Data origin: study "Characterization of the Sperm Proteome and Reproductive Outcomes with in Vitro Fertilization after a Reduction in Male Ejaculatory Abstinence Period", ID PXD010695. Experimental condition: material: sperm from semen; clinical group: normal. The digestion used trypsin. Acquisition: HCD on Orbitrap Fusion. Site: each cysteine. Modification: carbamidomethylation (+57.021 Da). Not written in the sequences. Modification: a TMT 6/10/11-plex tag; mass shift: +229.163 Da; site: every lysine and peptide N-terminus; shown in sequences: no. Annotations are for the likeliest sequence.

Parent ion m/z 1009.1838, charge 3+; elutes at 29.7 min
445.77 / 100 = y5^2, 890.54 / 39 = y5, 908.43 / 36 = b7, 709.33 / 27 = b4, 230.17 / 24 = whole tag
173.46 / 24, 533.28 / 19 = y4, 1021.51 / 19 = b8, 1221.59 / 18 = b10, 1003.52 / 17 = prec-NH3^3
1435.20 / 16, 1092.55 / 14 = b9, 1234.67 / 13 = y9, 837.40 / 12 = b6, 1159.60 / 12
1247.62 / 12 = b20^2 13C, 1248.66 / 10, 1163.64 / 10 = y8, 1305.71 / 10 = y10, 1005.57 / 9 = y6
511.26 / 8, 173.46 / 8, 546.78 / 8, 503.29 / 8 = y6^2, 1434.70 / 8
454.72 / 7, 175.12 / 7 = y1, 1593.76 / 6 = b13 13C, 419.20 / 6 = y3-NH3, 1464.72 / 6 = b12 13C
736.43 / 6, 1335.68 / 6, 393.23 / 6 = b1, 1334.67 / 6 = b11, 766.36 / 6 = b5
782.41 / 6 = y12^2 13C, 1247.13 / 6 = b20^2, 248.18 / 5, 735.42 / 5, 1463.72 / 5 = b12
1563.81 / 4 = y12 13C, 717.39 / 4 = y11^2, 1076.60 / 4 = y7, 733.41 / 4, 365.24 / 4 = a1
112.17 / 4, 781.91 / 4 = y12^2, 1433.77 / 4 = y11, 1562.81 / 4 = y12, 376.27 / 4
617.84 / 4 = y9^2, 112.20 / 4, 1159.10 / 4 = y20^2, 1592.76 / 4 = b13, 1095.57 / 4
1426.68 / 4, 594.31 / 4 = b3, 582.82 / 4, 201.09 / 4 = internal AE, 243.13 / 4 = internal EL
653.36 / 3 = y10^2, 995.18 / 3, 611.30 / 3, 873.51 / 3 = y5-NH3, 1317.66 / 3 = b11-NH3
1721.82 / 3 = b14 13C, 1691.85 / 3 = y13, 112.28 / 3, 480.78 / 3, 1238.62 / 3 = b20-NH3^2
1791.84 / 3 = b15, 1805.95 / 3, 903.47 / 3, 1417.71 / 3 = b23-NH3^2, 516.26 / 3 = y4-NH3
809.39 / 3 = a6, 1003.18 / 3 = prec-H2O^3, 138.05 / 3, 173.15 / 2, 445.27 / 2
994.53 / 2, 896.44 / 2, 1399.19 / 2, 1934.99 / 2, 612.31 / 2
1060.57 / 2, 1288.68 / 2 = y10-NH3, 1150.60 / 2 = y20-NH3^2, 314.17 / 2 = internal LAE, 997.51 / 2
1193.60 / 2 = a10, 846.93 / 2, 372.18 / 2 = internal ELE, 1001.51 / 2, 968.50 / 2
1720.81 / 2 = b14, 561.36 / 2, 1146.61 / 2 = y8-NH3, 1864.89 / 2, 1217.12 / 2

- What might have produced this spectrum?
    YSNDGAALAELEEQAASAN(deam)KPNFR (confidence 0.99)